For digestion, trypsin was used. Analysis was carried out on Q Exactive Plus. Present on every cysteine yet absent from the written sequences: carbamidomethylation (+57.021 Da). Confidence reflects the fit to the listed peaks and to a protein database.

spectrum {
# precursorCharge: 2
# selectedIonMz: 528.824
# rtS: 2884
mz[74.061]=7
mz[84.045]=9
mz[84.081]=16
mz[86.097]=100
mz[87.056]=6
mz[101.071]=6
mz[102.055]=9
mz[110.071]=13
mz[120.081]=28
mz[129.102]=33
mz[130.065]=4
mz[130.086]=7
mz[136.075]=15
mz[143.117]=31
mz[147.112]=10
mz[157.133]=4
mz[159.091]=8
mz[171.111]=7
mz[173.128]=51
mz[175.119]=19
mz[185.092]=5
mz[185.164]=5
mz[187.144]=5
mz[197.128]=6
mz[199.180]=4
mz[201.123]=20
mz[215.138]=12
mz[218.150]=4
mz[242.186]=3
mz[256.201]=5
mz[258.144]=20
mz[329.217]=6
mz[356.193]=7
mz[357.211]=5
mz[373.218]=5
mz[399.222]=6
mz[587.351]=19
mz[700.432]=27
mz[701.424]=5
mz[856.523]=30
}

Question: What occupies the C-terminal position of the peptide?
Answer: Arginine, symbol R.

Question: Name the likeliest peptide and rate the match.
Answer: SIGVITLPTR
ID confidence: 0.99

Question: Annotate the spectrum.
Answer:
74.061,immonium T
86.097,immonium L/I
143.117,int IG-CO
171.111,int IG
173.128,a2
175.119,y1
187.144,int IT-CO
197.128,int IT-H2O
201.123,b2
215.138,int IT
258.144,b3
329.217,a4
356.193,y3-NH3
357.211,b4
373.218,y3
587.351,y5
700.432,y6
856.523,y8

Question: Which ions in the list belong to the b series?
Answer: b2, b3 and b4.

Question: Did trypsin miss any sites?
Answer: Count: 0.